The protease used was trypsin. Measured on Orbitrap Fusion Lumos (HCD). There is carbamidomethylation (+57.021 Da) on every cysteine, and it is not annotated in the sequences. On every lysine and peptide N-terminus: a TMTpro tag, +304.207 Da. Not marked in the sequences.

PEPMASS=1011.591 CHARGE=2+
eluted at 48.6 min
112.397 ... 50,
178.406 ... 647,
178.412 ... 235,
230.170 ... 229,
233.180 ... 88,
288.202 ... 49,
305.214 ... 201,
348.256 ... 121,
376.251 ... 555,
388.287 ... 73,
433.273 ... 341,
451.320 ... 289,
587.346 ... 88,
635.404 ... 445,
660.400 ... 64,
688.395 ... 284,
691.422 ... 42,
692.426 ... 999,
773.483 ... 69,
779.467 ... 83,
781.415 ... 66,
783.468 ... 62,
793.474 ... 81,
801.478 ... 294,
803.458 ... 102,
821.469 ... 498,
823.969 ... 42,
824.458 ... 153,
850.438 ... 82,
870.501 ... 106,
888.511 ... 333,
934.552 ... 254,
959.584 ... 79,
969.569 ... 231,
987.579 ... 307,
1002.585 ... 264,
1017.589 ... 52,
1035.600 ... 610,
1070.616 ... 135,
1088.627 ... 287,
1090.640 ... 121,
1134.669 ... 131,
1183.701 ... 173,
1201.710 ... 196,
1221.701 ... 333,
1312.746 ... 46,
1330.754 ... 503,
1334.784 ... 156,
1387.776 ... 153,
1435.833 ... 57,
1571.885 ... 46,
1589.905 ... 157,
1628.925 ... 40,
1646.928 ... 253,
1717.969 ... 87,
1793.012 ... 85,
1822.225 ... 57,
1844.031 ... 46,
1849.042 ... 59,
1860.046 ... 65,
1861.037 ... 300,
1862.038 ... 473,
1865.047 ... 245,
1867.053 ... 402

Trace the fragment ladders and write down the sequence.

Neutral precursor mass: 2021.167 Da, from m/z 1011.591 at charge 2+.

Here is the y series, read from the C-terminus and starting from water plus a proton (19.018):
y1 451.320: +432.302 = K(+304.21)
y3 635.404: +184.084 = possibly P + S (order not shown)
y4 692.426: +57.022 = G
y5 821.469: +129.043 = E
y6 934.552: +113.083 = L/I
y7 1035.600: +101.048 = T
y8 1134.669: +99.069 = V
y9 1221.701: +87.032 = S
y10 1334.784: +113.083 = L/I
y11 1435.833: +101.049 = T
y13 1589.905: +154.072 = possibly G + P (order not shown)
y14 1646.928: +57.023 = G
Subtracting the last y ion from MH+: 375.25 = A with the terminal +304.21

Reading the b ions from the N-terminus, with a proton (1.007) as the start:
b1 376.251: +375.244 = A with the terminal +304.21
b2 433.273: +57.022 = G
b4 587.346: +154.073 = possibly G + P (order not shown)
b5 688.395: +101.049 = T
b6 801.478: +113.083 = L/I
b7 888.511: +87.033 = S
b8 987.579: +99.068 = V
b9 1088.627: +101.048 = T
b10 1201.710: +113.083 = L/I
b11 1330.754: +129.044 = E
b12 1387.776: +57.022 = G
MH+ - H2O - last b ion: 616.39 = residues left unassigned

Partial sequence: AG<154.073>TLSVTLEG<184.084>K. I and L are not distinguished.

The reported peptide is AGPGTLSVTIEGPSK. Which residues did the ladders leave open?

154.073 Da is PG, whose residues add up to 154.074.
184.084 Da is PS, whose residues add up to 184.085.
Peptide mass: 2021.165 Da (calculated).

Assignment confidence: 0.99
What each peak is: 451.320 -> y1 | 635.404 -> y3 | 692.426 -> y4 | 821.469 -> y5 | 934.552 -> y6 | 1035.600 -> y7 | 1134.669 -> y8 | 1221.701 -> y9 | 1334.784 -> y10 | 1435.833 -> y11 | 1589.905 -> y13 | 1646.928 -> y14 | 823.969 -> y14^2 | 376.251 -> b1 | 433.273 -> b2 | 587.346 -> b4 | 688.395 -> b5 | 801.478 -> b6 | 888.511 -> b7 | 987.579 -> b8 | 1088.627 -> b9 | 1201.710 -> b10 | 1330.754 -> b11 | 1387.776 -> b12 | 803.458 -> y5-18 | 1017.589 -> y7-18 | 1628.925 -> y14-18 | 783.468 -> b6-18 | 870.501 -> b7-18 | 969.569 -> b8-18 | 1070.616 -> b9-18 | 1183.701 -> b10-18 | 1312.746 -> b11-18 | 348.256 -> a1 | 660.400 -> a5 | 773.483 -> a6 | 959.584 -> a8 | 1002.585 -> precursor-18^2 | 305.214 -> cleaved tag